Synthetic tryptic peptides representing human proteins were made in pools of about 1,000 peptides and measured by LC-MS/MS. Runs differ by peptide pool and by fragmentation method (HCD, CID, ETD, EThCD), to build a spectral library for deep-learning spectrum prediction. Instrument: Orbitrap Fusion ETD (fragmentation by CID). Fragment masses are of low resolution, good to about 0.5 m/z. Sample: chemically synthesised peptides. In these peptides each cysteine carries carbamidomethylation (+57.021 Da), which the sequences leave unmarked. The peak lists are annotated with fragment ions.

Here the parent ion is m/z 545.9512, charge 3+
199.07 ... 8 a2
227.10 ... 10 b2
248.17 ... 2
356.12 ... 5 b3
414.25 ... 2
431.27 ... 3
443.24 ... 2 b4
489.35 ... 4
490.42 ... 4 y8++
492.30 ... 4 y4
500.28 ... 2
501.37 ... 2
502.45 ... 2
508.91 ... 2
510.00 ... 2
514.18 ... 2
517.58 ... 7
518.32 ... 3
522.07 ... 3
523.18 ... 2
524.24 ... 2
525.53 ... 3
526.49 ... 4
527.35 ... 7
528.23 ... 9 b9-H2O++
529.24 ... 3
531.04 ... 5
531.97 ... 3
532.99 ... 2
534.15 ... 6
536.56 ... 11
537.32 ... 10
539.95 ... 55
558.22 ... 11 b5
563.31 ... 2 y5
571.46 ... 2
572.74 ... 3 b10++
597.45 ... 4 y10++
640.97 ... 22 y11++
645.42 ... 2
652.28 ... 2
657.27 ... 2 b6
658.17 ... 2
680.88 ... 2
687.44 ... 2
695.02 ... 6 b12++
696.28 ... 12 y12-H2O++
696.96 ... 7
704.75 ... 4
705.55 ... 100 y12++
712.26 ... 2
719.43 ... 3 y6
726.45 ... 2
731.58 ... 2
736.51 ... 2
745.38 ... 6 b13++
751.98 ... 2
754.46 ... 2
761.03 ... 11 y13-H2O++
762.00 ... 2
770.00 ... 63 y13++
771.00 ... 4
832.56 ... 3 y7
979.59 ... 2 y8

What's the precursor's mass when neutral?
1634.832 Da; that is (m/z − 1.00728) times 3.

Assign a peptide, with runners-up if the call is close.
1) PEESDVFLRAPFTK 0.99

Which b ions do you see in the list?
b2, b3, b4, b5, b6, b10, b12 and b13.

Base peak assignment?
The m/z 705.55 peak is y12++, meaning the last 12 residues (ESDVFLRAPFTK), charge 2+.

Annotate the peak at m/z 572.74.
At m/z 572.74 the ion is b10++, which denotes the first 10 residues (PEESDVFLRA), charge 2+.